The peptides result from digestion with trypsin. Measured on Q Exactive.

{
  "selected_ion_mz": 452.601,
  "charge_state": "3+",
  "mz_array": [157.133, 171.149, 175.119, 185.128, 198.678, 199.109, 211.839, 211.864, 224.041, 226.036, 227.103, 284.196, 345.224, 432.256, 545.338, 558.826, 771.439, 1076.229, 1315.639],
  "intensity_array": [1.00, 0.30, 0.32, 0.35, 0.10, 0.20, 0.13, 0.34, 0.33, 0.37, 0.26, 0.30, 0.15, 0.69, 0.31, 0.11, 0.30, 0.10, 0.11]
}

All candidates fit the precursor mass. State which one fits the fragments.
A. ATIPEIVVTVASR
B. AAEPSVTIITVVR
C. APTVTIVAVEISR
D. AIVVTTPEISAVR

Result: D, AIVVTTPEISAVR.

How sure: firm, 99%
Identified fragments:
| m/z | ion |
|---|---|
| 157.133 | a2 |
| 175.119 | y1 |
| 185.128 | b2 |
| 199.109 | internal TP |
| 227.103 | internal PE |
| 284.196 | b3 |
| 345.224 | y3 |
| 432.256 | y4 |
| 545.338 | y5 |
| 771.439 | y7 |